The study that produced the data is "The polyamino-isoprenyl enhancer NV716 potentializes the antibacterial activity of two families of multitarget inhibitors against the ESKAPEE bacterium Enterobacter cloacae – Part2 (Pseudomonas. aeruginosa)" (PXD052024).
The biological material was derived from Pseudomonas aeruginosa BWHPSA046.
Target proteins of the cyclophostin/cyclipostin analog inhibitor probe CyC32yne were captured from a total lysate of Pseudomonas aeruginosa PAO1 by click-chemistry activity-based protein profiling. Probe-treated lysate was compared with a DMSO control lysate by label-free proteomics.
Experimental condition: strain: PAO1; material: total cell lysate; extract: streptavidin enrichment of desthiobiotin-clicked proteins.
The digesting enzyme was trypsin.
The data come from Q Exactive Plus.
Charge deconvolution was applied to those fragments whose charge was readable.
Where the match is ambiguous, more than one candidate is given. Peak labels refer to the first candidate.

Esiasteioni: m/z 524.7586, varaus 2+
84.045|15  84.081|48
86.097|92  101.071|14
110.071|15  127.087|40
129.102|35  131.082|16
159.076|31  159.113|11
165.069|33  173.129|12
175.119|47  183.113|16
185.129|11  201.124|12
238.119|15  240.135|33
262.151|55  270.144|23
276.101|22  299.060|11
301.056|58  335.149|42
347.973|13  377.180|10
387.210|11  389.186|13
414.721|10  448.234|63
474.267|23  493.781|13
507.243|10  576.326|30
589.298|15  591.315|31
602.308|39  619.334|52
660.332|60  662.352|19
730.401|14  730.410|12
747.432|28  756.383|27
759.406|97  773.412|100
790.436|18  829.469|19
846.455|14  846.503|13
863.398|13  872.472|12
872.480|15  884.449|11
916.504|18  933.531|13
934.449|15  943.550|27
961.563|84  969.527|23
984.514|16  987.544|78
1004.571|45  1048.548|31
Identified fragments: 175.12 -> y1; 474.27 -> y4; 589.30 -> y5; 660.33 -> y6; 773.41 -> y7; 387.21 -> y7(2+); 276.10 -> b2; 389.19 -> b3; 756.38 -> y7-17; 884.45 -> y8-17; 84.05 -> imm E-18; 86.10 -> imm L/I; 101.07 -> imm Q
Putative peptide: M(+15.99)QIADEGIR (prob. 99%)
Modifications: oxidation on M1
Formula: C42H73N13O16S
Precursor mass error: +0.7 ppm
Intensity explained: 24%
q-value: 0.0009
Source protein: Cell division protein FtsZ (ftsZ, P47204)
Location: 144-152
Protein's organism: Pseudomonas aeruginosa
Precursor neutral mass: 1047.503 Da
Stretches of unproven order: M1-Q2, E6-I8